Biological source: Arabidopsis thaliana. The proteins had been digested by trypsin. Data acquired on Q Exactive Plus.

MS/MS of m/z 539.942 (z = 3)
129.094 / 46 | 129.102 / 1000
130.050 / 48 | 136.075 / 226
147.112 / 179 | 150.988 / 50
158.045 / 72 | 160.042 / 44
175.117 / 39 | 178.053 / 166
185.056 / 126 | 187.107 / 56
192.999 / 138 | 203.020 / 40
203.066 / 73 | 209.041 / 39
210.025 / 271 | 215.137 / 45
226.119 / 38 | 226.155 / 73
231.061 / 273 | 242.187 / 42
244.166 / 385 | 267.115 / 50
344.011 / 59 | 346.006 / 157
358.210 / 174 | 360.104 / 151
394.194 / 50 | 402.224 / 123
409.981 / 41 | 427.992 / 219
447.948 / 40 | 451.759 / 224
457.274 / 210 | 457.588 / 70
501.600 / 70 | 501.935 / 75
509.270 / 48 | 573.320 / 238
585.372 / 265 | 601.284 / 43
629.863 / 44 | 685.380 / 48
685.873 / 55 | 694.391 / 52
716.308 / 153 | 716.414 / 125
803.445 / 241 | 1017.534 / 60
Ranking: {"N(deam)DELKDVSMKVNPK": "secure"}
Modifications: deamidation on N1; Cleavages seen: 13 of 13; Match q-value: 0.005; Protein: Auxin-responsive protein IAA12 (IAA12, Q38830); Position in protein: 107-120; Taxon: Arabidopsis thaliana; Residues whose order the peaks leave open: none
Fragment ions:
m/z 129.10: y1-H2O
m/z 147.11: y1
m/z 187.11: int(VS)
m/z 203.07: a2
m/z 226.16: y2-H2O
m/z 231.06: b2
m/z 242.19: int(LK)
m/z 244.17: y2
m/z 358.21: y3
m/z 360.10: b3
m/z 402.22: y7 2+
m/z 451.76: y8 2+
m/z 457.27: y4
m/z 501.60: y13 3+
m/z 501.94: y13 3+ iso1
m/z 509.27: y9 2+
m/z 573.32: y10 2+
m/z 585.37: y5
m/z 601.28: b5
m/z 629.86: y11 2+
m/z 685.38: y12-H2O 2+
m/z 685.87: y12-NH3 2+
m/z 694.39: y12 2+
m/z 716.31: b6
m/z 716.41: y6
m/z 803.45: y7
m/z 1017.53: y9